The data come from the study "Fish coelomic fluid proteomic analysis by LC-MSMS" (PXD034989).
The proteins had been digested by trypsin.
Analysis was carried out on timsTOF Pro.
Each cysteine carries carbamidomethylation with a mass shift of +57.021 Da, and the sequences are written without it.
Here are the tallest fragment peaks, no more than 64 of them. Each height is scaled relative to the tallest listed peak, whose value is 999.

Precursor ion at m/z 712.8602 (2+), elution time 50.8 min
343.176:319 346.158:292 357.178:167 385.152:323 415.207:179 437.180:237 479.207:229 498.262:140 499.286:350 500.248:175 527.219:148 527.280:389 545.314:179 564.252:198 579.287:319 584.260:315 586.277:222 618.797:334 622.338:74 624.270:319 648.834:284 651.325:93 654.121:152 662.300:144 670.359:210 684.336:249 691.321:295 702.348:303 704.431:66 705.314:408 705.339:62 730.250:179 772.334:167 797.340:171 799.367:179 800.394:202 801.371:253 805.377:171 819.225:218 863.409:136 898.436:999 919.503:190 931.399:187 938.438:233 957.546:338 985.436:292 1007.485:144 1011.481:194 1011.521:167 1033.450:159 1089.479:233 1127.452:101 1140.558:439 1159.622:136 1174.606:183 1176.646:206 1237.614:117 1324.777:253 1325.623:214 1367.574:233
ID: VANEIVDTCLYK
Confidence: almost certain, 99%
Mods: only the fixed ones
Mass error: +2.9 ppm
Explained intensity: 27%
Backbone bonds with an ion: 6 of 11
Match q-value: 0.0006
Protein match: Protein phosphatase 1A (ppm1aa, A0A8C9XDZ9)
Residues: 268-279
Residues the ladder does not order: A2-N3, T8-K12
Peak labels:
ion	m/z
internal NEI	357.178
a(5)	499.286
b(5)	527.280
y(10)-H2O++	618.797
y(5)	684.336
y(6)	799.367
y(7)	898.436
b(9)-NH3	985.436
y(8)	1011.521
y(9)	1140.558
y(11)	1325.623